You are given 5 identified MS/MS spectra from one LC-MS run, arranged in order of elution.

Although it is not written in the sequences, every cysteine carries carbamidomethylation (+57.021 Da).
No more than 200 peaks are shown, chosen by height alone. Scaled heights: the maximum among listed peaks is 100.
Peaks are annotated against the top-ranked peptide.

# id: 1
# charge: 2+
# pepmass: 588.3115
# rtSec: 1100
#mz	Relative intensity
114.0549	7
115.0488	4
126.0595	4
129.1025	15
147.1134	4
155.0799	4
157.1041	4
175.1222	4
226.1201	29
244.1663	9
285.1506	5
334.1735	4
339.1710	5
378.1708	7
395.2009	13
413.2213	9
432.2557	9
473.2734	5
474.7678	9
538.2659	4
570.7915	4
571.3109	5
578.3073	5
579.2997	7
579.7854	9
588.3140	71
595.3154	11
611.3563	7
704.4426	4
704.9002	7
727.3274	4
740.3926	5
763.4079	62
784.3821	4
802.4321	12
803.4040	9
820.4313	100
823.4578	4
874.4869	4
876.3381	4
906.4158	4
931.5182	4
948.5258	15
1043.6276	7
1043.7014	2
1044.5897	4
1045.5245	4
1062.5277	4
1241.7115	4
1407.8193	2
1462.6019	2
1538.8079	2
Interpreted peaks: 114.0549 = b1, 155.0799 = int(GP), 175.1222 = y1, 226.1201 = int(GPA), 334.1735 = int(YGL), 339.1710 = b3-NH3, 395.2009 = b4-H2O, 432.2557 = y4, 474.7678 = y9++, 579.2997 = precursor-H2O++, 588.3140 = precursor++, 595.3154 = y5, 763.4079 = y7, 803.4040 = y8-NH3, 820.4313 = y8, 948.5258 = y9
Hits: {"(ac)-ANKGPAYGLSR": "99%"}
Modifications: acetylation on the N-terminus
Formula: C51H82N16O16

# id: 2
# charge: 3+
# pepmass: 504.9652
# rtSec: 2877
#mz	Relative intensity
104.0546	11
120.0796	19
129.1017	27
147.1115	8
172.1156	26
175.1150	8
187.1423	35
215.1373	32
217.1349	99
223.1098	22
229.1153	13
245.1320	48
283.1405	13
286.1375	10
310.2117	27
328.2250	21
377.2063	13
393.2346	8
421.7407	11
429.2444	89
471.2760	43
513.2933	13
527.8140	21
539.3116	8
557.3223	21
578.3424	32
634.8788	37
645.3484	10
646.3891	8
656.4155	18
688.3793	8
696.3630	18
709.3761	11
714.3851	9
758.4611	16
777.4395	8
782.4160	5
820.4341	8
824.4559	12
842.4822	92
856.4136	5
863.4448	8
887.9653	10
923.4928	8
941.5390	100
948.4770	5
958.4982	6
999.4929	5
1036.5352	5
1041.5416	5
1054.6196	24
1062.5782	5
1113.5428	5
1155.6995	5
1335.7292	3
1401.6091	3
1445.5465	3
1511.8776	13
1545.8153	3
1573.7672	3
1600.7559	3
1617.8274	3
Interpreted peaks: 104.0546 = M immonium, 129.1017 = y1-H2O, 147.1115 = y1, 187.1423 = int(IT-CO), 215.1373 = int(IT), 217.1349 = a2, 245.1320 = b2, 283.1405 = int(PNA), 286.1375 = int(VGE), 310.2117 = int(LIT-H2O), 328.2250 = int(LIT), 393.2346 = y7++, 421.7407 = y8++, 429.2444 = y4, 471.2760 = y9++, 527.8140 = y10++, 578.3424 = y11++, 634.8788 = y12++, 656.4155 = y6, 824.4559 = y8-H2O, 842.4822 = y8, 941.5390 = y9, 1054.6196 = y10
Hits: {"MLITIVGEVKPNAK": "99%"}
Modifications: none
Formula: C68H121N17O19S

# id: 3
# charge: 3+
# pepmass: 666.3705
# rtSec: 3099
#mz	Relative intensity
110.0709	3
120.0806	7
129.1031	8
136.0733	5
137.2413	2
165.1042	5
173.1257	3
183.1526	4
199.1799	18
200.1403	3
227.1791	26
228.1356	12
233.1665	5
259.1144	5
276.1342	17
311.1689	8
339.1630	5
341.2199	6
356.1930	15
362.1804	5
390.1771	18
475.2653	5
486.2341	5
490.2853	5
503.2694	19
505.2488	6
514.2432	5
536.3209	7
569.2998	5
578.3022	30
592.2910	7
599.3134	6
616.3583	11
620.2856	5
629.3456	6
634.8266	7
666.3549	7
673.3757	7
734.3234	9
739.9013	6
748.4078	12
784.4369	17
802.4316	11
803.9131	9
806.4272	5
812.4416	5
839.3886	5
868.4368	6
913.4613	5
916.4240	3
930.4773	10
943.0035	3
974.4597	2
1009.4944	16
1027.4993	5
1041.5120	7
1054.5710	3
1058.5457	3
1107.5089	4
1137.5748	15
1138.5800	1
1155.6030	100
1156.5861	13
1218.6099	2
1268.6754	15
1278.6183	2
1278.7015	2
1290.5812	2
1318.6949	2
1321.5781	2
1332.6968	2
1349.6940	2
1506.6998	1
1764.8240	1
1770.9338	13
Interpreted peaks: 110.0709 = H immonium, 120.0806 = F immonium, 129.1031 = y1-H2O, 199.1799 = a2, 200.1403 = int(NI-CO), 227.1791 = b2, 228.1356 = int(NI), 276.1342 = int(FQ), 341.2199 = int(NII), 356.1930 = int(QNI), 390.1771 = int(FQN), 536.3209 = y4, 569.2998 = y9-H2O++, 578.3022 = y9++, 599.3134 = b5-NH3, 616.3583 = b5, 620.2856 = int(PQQEH), 673.3757 = y5, 734.3234 = int(PQQEHN), 739.9013 = y12-NH3++, 748.4078 = y12++, 802.4316 = y6, 803.9131 = y13-NH3++, 812.4416 = y13++, 913.4613 = y7-NH3, 930.4773 = y7, 1041.5120 = y8-NH3, 1058.5457 = y8, 1137.5748 = y9-H2O, 1138.5800 = y9-H2O iso1, 1155.6030 = y9, 1268.6754 = y10, 1770.9338 = y14
Hits: {"ILFQNIIPQQEHNFKK": "99%"}
Modifications: none
Formula: C93H145N25O24

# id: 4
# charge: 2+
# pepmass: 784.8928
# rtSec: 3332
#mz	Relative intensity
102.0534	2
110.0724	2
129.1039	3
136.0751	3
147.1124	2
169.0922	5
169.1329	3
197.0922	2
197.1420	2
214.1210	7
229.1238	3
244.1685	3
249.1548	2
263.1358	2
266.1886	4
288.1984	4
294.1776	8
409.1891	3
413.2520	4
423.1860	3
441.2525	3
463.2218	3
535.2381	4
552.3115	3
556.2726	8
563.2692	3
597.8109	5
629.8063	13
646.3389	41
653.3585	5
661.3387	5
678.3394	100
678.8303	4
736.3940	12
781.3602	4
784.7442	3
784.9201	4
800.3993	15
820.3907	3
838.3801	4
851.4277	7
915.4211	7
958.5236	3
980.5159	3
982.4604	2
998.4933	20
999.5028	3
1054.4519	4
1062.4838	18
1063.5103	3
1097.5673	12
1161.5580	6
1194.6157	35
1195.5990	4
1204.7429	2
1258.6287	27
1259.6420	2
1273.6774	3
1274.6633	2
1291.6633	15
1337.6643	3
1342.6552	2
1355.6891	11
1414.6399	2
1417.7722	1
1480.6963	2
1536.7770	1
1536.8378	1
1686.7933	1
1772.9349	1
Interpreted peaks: 136.0751 = Y immonium, 197.0922 = b2-NH3, 214.1210 = b2, 288.1984 = y2, 294.1776 = int(PPV), 552.3115 = y4, 556.2726 = int(PPVFD), 597.8109 = y10-CH4SO++, 629.8063 = y10++, 646.3389 = y11-CH4SO++, 653.3585 = y5, 678.3394 = y11++, 736.3940 = y6-CH4SO, 800.3993 = y6, 851.4277 = y7-CH4SO, 915.4211 = y7, 998.4933 = y8-CH4SO, 999.5028 = y8-CH4SO iso1, 1062.4838 = y8, 1161.5580 = y9, 1194.6157 = y10-CH4SO, 1258.6287 = y10, 1259.6420 = y10 iso1, 1291.6633 = y11-CH4SO, 1337.6643 = y11-H2O, 1355.6891 = y11
Hits: {"VNPPVFDM(ox)TTYLR": "99%"}
Modifications: oxidation on M8
Formula: C71H109N17O21S

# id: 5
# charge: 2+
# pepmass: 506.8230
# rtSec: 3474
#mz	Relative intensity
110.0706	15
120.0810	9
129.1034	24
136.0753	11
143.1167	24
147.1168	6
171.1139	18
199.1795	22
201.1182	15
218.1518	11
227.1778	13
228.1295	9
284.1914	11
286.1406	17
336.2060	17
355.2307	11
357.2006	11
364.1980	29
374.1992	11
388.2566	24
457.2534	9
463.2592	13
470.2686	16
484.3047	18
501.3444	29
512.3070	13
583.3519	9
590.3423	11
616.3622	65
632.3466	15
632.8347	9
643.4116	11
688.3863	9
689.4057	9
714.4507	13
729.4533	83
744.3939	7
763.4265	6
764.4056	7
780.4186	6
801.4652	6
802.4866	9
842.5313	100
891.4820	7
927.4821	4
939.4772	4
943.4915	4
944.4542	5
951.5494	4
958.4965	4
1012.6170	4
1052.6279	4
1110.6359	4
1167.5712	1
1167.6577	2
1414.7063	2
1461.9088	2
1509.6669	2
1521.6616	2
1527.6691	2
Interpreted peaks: 129.1034 = y1-H2O, 143.1167 = a2, 171.1139 = b2, 199.1795 = int(II-CO), 218.1518 = y2, 227.1778 = int(II), 284.1914 = b3, 286.1406 = int(DLG), 388.2566 = y4, 484.3047 = y5-NH3, 501.3444 = y5, 512.3070 = b5, 616.3622 = y6, 729.4533 = y7, 842.5313 = y8
Hits: {"AVIIDLGLAK": "99%"}
Modifications: none
Formula: C47H85N11O13

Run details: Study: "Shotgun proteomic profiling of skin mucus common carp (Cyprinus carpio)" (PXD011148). Sample organism: Cyprinus carpio. The study examines how common carp skin mucus proteins change after exposure to the ciliate parasite Ichthyophthirius multifiliis. Fish were exposed by cohabitation with naturally infected gourami, and their skin mucus was sampled at 1 and 9 days post-exposure, alongside non-exposed controls (3 fish per group). Sample details: material: skin mucus; treatment: Ichthyophthirius multifiliis exposure by cohabitation; time: 9 days post-exposure; group: exposed 9 days. The protease used was trypsin. Source instrument: TripleTOF 5600.